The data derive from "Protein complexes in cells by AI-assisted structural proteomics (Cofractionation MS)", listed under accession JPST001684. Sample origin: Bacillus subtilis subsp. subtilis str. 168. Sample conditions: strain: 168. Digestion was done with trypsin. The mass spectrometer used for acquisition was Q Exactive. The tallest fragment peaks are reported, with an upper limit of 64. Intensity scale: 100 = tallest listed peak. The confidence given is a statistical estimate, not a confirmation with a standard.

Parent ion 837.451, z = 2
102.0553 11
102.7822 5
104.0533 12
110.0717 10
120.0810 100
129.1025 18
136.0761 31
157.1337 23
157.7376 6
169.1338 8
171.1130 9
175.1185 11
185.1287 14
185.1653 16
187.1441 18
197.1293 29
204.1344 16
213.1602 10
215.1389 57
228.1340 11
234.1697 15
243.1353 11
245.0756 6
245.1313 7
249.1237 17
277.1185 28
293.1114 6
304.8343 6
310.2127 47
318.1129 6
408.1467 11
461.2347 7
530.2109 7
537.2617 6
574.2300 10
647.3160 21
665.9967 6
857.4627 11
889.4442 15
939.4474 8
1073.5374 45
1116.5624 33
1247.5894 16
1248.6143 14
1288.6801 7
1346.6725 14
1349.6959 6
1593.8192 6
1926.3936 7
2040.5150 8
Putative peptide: ITIVMNLELWEQGK
Match confidence: confident
Formula: C76H124N18O22S; Monoisotopic mass: 1672.8858 Da; Explained intensity: 38%; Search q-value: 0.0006; Taxon: Bacillus subtilis; Measured neutral mass: 1672.887 Da; Stretches of unproven order: I1-T2, N6-L7, E8-L9, E11-Q12, G13-K14
Fragment annotation:
b2 215.14
b3-H2O 310.21
y9 1116.56
b2-H2O 197.13
y5 647.32
a2 187.14
y1-H2O 129.10
y10 1247.59
y2 204.13
y7 889.44
y11 1346.67
imm M 104.05
imm E 102.06
y4 461.23